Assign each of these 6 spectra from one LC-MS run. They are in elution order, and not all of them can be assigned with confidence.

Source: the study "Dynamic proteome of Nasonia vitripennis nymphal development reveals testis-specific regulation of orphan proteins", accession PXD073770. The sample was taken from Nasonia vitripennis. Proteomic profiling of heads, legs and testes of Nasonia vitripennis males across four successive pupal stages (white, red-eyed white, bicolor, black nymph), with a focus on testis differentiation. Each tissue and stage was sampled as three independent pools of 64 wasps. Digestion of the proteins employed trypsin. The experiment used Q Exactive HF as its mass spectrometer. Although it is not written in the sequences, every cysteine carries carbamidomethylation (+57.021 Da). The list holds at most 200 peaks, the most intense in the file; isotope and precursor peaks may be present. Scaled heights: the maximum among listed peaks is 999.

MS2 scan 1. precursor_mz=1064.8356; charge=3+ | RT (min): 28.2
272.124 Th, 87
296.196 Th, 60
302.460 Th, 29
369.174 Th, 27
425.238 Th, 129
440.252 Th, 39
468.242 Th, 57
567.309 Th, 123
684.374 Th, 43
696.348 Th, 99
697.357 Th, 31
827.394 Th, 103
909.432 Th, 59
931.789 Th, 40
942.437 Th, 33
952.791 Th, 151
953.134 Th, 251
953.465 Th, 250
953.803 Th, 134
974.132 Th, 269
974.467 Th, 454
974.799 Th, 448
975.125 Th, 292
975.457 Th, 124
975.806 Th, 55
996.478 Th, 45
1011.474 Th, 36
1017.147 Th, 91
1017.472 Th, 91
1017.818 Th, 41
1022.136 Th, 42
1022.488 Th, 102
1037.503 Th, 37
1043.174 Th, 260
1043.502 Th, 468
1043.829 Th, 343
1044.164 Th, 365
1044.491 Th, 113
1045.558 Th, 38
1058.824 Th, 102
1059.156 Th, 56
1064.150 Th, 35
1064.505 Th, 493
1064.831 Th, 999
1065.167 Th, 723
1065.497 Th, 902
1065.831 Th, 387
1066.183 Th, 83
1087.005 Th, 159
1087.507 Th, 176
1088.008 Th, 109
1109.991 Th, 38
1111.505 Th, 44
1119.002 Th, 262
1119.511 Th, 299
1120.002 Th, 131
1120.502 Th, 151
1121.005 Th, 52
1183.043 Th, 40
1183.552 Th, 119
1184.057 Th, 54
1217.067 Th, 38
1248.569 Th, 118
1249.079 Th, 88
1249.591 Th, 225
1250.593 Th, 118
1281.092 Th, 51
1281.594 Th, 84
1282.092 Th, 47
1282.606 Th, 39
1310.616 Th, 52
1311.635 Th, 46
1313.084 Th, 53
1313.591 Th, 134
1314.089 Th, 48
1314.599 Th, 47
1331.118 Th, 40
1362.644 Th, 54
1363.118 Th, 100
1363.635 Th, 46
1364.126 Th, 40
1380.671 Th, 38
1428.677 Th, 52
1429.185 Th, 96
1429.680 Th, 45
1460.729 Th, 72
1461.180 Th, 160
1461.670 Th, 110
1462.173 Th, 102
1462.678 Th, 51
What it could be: none found

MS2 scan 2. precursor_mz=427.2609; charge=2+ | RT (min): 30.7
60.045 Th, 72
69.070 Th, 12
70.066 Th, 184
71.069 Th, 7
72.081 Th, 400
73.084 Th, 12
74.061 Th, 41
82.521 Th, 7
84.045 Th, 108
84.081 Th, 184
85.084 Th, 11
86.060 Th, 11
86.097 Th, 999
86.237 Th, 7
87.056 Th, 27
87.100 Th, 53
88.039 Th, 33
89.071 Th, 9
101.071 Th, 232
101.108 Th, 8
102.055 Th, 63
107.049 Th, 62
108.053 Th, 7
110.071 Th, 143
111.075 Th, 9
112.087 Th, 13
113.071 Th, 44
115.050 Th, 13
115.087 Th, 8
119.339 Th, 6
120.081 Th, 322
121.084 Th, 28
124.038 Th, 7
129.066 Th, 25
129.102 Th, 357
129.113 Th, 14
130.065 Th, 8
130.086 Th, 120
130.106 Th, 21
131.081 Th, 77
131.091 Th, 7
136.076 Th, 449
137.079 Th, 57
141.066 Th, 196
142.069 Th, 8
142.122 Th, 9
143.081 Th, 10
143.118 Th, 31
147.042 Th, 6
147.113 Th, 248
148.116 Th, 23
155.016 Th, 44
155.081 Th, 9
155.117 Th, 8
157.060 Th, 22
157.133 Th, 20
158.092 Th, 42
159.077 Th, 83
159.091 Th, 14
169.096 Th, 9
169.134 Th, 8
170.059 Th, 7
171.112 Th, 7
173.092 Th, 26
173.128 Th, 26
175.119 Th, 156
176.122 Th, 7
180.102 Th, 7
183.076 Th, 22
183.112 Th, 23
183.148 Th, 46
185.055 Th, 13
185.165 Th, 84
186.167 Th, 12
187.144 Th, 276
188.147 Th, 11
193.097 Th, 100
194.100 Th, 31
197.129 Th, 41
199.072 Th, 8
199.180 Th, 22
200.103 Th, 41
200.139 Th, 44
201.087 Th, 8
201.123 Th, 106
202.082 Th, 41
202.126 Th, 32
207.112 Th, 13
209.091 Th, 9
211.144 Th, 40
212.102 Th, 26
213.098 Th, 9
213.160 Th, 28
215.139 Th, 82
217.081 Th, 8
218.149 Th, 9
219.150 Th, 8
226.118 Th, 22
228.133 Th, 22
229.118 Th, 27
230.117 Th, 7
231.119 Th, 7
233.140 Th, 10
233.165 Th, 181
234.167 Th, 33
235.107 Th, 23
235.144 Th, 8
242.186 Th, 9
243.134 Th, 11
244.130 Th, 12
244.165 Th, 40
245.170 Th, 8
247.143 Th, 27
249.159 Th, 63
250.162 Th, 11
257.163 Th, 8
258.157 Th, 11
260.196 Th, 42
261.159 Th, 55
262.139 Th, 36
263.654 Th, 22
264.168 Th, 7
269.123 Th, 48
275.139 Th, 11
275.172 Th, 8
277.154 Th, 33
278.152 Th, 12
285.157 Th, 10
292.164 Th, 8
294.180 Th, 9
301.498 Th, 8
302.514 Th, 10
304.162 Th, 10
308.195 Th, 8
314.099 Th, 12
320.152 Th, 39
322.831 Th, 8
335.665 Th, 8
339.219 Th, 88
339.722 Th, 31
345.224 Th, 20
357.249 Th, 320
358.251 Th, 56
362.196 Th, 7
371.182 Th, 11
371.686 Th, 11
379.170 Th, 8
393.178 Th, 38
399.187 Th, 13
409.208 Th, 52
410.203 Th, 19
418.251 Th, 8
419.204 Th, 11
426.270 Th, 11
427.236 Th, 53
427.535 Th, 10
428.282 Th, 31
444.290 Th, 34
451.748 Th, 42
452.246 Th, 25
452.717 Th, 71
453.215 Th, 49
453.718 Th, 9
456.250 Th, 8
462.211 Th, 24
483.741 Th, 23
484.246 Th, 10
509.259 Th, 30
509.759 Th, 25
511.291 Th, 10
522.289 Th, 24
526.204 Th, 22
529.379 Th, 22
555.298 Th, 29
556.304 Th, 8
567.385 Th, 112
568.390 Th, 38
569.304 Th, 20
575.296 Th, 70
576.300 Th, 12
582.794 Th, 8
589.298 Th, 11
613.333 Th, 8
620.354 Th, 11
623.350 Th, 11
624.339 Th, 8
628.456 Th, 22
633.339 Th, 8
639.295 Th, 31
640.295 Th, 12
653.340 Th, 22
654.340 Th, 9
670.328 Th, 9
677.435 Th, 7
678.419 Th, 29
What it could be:
1) GTQPIPLK - 0.55
2) other - 0.45
Peak assignments:
86.097 → Imm-L/I
129.102 → y1-H2O
357.249 → y3
147.113 → y1
101.071 → Imm-Q
141.066 → b2-H2O
70.066 → Imm-P
84.081 → Imm-K-NH3
130.086 → y1-NH3
567.385 → y5
84.045 → Imm-Q-NH3
159.077 → b2
131.081 → a2
358.251 → y3 13C
87.100 → Imm-L/I 13C
269.123 → b3-H2O
260.196 → y2
74.061 → Imm-T
568.390 → y5 13C
678.419 → y6-NH3
148.116 → y1 13C
85.084 → Imm-K-NH3 13C
242.186 → y2-H2O
308.195 → PIP internal
142.069 → b2-H2O 13C
418.251 → precursor-H2O^2
101.108 → Imm-K
71.069 → Imm-P 13C
131.091 → y1-NH3 13C

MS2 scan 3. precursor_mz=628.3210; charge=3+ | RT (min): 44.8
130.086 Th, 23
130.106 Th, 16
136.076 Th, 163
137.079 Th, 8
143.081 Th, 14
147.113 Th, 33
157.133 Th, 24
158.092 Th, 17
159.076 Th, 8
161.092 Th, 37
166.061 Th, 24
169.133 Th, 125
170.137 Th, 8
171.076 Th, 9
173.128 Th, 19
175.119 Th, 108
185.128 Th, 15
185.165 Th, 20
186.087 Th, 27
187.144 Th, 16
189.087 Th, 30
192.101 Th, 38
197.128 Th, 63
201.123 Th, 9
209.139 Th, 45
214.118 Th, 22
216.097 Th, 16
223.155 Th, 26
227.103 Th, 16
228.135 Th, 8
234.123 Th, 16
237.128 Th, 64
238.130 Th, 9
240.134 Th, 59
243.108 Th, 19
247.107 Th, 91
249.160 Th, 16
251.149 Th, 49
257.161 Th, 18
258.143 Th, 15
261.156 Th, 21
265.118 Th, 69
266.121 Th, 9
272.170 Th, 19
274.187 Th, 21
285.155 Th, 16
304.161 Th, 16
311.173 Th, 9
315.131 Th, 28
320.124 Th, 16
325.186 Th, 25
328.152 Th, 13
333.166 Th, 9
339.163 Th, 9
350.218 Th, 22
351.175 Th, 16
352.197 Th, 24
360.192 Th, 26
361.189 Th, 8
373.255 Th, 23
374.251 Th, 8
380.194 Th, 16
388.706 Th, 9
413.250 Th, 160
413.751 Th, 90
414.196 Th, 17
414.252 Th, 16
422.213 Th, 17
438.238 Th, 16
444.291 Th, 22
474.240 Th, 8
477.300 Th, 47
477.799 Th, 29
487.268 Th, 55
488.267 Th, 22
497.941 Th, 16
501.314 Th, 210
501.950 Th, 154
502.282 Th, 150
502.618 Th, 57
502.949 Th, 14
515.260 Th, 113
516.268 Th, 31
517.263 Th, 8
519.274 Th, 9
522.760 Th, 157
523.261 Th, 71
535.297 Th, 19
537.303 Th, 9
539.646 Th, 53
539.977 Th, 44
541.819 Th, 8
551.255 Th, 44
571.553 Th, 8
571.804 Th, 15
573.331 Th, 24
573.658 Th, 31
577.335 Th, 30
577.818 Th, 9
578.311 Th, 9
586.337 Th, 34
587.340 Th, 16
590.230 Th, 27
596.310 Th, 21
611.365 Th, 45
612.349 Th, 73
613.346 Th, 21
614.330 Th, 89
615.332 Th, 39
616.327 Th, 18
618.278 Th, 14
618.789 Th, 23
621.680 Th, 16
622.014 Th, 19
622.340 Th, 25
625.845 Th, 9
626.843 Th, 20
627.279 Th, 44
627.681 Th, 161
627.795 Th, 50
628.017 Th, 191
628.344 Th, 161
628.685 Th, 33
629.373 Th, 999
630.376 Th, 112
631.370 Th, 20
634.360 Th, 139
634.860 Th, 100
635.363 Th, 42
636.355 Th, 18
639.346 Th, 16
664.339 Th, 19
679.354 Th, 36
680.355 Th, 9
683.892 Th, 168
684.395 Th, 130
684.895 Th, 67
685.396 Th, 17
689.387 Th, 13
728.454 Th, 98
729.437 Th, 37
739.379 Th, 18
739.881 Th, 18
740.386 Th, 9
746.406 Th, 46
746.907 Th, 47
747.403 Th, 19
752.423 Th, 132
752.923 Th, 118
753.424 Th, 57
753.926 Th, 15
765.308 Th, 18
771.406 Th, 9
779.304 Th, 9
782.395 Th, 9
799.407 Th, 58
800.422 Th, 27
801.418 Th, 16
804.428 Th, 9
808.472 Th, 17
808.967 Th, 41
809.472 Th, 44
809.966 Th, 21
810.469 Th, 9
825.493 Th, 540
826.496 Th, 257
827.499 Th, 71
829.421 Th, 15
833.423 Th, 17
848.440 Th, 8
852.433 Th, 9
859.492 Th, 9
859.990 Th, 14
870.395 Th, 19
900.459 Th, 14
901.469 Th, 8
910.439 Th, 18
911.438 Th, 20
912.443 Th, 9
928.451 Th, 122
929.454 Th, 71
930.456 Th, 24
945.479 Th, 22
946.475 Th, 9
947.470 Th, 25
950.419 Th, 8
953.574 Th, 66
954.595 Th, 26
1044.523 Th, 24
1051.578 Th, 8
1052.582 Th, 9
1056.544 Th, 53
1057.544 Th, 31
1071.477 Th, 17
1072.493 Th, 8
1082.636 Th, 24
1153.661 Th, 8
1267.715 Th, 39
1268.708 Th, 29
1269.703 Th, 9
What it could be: unknown

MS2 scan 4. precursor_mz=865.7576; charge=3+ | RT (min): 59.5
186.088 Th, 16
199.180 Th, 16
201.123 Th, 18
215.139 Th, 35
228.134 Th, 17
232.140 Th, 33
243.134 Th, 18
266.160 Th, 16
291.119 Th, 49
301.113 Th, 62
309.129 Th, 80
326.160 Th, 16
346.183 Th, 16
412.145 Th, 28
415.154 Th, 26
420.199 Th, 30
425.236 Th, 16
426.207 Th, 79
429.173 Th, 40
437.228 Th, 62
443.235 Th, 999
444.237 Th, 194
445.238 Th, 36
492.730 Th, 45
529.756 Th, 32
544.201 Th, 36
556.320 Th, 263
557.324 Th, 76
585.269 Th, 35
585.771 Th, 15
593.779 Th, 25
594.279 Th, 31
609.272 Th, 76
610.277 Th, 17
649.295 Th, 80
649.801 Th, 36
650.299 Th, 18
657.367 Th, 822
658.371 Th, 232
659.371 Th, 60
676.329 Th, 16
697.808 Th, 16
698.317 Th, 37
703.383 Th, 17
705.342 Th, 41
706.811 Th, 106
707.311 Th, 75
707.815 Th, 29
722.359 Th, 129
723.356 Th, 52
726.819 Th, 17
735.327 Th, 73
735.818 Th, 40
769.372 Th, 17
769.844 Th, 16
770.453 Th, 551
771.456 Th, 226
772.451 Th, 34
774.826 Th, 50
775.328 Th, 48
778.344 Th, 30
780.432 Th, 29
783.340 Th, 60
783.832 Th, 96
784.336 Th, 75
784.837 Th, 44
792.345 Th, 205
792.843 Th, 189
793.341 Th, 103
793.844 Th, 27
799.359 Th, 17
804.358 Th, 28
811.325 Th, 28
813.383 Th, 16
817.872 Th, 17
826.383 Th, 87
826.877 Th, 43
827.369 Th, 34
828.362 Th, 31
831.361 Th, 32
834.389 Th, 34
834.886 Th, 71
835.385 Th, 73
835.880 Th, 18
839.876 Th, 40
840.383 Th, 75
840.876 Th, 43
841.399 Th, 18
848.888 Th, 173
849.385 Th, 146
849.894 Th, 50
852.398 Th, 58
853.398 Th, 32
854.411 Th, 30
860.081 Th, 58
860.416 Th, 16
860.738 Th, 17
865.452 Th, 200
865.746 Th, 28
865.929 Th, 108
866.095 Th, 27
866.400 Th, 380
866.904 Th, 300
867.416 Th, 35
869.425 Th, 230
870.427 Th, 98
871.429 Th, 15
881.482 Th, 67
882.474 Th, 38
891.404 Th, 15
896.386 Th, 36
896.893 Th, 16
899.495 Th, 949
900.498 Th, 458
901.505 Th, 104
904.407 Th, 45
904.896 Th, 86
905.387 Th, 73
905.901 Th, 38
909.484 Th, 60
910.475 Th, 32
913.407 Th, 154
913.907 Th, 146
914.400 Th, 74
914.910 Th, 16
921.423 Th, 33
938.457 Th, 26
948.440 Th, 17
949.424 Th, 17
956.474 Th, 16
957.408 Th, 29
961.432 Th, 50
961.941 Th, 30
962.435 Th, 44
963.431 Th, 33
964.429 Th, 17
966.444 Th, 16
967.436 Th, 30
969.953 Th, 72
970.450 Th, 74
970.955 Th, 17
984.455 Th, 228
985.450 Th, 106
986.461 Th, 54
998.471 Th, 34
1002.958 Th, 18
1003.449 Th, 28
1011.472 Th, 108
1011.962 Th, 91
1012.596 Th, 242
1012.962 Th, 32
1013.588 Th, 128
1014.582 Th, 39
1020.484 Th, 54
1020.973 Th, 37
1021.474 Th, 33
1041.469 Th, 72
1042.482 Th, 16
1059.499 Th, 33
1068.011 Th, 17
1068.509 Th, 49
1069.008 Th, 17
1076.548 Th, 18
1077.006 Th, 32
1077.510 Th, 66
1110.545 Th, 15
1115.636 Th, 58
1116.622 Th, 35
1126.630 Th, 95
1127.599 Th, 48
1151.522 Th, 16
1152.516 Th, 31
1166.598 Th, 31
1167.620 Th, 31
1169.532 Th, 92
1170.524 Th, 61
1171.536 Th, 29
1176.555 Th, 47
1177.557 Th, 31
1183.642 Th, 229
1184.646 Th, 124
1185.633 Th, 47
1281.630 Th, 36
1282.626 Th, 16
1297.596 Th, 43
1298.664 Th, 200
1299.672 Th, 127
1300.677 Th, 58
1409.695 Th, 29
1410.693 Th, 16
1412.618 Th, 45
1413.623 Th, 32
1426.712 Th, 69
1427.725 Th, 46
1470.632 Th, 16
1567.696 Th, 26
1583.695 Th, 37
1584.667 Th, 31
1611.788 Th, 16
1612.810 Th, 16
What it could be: no reliable match

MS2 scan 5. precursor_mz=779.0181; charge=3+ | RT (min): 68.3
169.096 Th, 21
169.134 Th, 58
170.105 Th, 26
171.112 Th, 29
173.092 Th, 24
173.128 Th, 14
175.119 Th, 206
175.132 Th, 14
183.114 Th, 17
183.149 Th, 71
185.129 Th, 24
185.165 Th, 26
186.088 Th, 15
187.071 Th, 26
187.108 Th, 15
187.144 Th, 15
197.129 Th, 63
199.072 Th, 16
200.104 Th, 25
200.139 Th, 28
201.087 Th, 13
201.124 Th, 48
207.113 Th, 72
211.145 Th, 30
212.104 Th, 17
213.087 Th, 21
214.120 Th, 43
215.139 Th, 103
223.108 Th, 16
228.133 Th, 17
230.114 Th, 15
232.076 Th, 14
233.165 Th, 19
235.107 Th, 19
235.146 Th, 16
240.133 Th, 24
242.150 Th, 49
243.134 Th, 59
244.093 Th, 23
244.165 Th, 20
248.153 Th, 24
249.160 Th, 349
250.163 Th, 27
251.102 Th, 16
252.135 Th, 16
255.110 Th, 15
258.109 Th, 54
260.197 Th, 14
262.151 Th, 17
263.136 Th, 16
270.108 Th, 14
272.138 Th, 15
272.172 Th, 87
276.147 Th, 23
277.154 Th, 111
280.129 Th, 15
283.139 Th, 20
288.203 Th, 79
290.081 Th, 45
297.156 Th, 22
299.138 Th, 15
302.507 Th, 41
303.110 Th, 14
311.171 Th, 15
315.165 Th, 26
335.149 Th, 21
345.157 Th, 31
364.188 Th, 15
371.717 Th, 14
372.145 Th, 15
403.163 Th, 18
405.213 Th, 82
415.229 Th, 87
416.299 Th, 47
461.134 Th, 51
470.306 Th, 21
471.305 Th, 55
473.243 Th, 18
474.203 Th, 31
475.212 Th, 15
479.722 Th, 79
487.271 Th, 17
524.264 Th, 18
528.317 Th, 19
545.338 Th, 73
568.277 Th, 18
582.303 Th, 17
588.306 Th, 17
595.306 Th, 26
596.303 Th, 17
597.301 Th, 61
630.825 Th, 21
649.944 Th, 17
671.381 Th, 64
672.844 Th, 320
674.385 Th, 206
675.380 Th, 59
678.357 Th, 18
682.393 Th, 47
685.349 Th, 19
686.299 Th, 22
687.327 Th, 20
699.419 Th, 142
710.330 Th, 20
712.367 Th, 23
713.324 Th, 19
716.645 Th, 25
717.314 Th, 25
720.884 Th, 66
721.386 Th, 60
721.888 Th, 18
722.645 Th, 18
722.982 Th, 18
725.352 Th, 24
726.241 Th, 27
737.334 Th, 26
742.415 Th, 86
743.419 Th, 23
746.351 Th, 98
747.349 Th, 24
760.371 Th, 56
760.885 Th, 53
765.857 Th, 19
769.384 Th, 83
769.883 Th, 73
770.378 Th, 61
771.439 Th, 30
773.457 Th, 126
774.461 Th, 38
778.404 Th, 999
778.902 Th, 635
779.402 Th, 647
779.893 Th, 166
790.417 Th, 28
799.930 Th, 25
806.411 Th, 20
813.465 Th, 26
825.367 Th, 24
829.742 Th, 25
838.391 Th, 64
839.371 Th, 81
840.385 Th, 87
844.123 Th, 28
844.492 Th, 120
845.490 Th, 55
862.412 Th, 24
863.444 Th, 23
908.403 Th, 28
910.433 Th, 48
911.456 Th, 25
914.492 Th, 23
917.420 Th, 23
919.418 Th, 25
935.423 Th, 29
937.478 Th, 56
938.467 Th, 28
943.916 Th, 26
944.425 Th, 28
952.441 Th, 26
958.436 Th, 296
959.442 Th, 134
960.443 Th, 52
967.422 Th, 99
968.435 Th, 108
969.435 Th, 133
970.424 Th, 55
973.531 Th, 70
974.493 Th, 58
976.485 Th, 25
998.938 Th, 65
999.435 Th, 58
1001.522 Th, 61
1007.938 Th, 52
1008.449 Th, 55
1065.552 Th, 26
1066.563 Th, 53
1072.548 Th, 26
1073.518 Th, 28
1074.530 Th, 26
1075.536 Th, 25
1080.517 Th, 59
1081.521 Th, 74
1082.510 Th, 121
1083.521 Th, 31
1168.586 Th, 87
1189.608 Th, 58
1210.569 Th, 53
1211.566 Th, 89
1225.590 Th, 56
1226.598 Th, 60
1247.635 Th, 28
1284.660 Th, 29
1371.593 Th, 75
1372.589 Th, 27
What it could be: no peptide assigned

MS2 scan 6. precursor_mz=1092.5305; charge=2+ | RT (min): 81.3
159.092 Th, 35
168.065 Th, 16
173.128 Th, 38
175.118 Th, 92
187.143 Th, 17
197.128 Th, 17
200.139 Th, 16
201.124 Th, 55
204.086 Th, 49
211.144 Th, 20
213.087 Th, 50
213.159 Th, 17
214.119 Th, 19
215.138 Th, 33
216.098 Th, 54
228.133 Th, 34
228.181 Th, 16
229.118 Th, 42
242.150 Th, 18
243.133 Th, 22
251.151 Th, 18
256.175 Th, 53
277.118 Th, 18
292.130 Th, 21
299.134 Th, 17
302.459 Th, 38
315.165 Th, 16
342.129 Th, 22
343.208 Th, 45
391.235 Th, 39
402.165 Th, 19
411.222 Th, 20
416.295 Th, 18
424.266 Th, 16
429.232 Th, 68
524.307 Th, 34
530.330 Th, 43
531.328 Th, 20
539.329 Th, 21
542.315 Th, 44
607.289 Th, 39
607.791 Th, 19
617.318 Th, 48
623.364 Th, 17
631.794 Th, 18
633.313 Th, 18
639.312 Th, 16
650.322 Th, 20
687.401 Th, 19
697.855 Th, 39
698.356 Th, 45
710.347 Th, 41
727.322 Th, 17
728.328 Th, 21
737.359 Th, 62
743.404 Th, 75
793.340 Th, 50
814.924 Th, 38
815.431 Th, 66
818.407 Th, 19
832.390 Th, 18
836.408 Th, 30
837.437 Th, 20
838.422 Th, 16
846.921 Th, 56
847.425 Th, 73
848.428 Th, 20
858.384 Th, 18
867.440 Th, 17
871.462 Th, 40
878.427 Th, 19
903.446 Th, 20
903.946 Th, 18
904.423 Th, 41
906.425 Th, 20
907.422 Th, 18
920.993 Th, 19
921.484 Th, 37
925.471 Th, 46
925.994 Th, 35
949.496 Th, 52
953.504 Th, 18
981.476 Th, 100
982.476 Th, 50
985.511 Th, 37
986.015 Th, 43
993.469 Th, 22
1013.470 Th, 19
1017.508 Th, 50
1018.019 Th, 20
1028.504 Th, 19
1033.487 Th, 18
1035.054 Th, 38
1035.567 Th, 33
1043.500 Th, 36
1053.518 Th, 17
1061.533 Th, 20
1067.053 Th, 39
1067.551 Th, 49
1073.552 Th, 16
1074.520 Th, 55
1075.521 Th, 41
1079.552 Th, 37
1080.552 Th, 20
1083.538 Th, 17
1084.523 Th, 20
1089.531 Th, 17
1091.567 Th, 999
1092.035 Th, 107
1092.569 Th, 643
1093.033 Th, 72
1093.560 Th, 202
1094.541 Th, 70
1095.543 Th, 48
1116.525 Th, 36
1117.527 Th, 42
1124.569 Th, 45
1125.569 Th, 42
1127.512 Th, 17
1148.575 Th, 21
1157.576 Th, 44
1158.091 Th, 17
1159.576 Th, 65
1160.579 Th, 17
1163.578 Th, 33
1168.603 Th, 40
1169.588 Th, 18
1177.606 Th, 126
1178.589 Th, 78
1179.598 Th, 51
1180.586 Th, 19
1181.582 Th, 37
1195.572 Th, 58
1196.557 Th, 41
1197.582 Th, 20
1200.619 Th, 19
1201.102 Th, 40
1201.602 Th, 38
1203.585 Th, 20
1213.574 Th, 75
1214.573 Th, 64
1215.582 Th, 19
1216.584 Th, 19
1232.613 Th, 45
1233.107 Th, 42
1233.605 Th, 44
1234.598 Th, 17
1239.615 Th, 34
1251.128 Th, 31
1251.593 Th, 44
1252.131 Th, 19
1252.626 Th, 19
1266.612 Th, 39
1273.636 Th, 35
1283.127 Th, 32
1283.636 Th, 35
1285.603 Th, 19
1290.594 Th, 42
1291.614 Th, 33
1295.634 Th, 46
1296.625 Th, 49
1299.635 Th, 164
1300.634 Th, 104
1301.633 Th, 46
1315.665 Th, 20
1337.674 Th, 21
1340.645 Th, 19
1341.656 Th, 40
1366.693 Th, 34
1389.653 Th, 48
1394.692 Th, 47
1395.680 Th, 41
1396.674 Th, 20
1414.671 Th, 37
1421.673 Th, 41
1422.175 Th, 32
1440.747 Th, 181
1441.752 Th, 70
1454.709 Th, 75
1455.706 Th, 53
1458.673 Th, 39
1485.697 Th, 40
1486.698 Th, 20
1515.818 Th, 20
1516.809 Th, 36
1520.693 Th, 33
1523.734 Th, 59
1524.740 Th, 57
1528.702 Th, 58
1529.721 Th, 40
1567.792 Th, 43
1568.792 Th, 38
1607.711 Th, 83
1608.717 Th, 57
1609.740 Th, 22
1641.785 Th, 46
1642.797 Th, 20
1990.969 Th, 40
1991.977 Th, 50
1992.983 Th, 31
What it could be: not identified